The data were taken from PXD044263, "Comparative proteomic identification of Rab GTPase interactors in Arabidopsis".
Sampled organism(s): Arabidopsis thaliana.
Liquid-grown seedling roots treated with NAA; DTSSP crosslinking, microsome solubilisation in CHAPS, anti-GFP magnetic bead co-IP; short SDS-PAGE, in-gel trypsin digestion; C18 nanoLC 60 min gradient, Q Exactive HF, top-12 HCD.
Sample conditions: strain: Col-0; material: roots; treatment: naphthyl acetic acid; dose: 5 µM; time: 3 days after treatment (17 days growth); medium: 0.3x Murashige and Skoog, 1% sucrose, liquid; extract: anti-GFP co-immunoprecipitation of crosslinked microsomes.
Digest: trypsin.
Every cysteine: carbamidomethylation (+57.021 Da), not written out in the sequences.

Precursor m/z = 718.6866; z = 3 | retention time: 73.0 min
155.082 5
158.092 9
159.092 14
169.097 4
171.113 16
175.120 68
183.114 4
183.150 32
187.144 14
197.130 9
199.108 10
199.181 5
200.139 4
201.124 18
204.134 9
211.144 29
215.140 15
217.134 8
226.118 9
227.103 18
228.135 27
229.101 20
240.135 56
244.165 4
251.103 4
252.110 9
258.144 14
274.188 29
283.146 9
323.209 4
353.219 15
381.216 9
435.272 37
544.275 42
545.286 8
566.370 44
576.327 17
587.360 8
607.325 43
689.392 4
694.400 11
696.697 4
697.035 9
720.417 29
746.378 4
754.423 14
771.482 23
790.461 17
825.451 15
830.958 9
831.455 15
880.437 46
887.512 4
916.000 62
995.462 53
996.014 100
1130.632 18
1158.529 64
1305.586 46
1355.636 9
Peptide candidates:
1. EKININHFYDCLGDFIR | confident
Modifications: only the fixed ones
Calculated monoisotopic mass: 2153.0364 Da
Backbone bonds with an ion: 9 of 16
Measured neutral mass: 2153.038 Da
Assignments: 175.120 = y1, 435.272 = y3, 607.325 = y5, 720.417 = y6, 880.437 = y7, 995.462 = y8, 1158.529 = y9, 1305.586 = y10, 258.144 = b2, 158.092 = y1-NH3, 240.135 = b2-H2O, 353.219 = b3-H2O, 694.400 = b6-H2O, 831.455 = b7-H2O, 171.113 = int(LG), 200.139 = int(IN-CO), 228.135 = int(IN), 252.110 = int(NH)